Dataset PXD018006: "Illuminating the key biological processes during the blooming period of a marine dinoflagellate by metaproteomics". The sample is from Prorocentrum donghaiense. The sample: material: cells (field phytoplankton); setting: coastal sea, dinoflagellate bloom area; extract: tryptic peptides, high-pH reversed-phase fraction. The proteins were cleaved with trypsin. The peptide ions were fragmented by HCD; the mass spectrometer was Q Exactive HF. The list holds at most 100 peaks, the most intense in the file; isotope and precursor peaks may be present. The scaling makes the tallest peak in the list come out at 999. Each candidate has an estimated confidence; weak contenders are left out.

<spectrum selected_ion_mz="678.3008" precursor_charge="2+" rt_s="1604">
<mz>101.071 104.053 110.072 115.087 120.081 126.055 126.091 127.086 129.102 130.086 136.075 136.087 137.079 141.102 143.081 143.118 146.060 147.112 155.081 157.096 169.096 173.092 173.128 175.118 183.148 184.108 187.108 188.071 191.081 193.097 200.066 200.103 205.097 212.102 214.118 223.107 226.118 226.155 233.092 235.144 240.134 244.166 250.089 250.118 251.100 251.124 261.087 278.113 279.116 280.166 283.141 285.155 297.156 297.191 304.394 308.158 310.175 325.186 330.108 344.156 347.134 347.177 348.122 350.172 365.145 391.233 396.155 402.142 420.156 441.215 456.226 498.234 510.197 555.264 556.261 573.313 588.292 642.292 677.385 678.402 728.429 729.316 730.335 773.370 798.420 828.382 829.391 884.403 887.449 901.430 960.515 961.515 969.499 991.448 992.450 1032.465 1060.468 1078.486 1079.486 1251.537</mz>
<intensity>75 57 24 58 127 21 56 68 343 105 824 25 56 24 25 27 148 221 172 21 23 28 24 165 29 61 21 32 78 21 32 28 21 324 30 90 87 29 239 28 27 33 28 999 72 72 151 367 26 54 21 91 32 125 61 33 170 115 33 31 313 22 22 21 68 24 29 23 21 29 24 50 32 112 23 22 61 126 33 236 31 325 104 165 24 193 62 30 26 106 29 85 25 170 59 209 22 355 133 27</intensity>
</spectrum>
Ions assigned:
imm. M 104.05
y1-H2O 129.10
y1-NH3 130.09
imm. Y 136.08
imm. Y isotope 137.08
y1 147.11
internal VS-H2O 169.10
internal VS 187.11
internal YS-CO 223.11
internal YS-H2O 233.09
a2 250.12
internal YS 251.10
a2 isotope 251.12
b2-NH3 261.09
b2 278.11
b2 isotope 279.12
y2 310.18
b3-H2O 347.13
b3-NH3 348.12
internal SYV 350.17
b3 365.15
y3 441.22
y4 498.23
b4-H2O 510.20
y5 555.26
y6 642.29
y7 729.32
y8 828.38
y8 isotope 829.39
y9 991.45
y9 isotope 992.45
y10-H2O 1060.47
y10 1078.49
y10 isotope 1079.49
Ranking: {"NYSYVSSGGMYK": "high"}
Modifications: none; Formula: C60H86N14O20S; Intensity explained: 60%; Bond coverage: 10 of 11; From protein: NAD(P)-binding domain-containing protein (PCOR1329_LOCUS36909, A0ABN9T9J2); Observed mass: 1354.587 Da; Residues whose order the peaks leave open: N1-Y2